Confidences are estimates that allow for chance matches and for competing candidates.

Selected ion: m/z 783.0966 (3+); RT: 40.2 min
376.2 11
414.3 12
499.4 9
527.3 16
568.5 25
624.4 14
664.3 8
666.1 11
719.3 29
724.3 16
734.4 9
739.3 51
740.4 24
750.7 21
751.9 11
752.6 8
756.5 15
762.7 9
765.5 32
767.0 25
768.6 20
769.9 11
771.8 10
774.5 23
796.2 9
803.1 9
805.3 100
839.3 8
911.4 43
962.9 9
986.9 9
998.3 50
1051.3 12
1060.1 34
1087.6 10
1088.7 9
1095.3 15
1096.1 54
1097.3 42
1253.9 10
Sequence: [+229.1629]-PSLPDLSRPNTTSSTGMK[+229.1629], probability 80%
Neutral mass: 2346.268 Da
Ion assignments: {"376.2": "y1", "414.3": "b2", "499.4": "a3 or y12^3", "527.3": "b3", "624.4": "b4", "734.4": "y5-H2O", "739.3": "b5", "740.4": "b5+i", "805.3": "y13^2", "839.3": "y6", "911.4": "y15^2", "986.9": "b17^2"}

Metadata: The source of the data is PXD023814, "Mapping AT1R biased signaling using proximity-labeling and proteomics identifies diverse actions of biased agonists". The origin of the sample is Homo sapiens. Recorded for this sample: material: cells (streptavidin-enriched proximity-labeled proteins); genotype: doxycycline-inducible AT1R-APEX overexpression; extract: biotin-streptavidin enrichment; method: TMT multiplexed labeling, Orbitrap. Digested with trypsin. These are CID spectra. The fragment scans are low resolution (about ±0.5 m/z).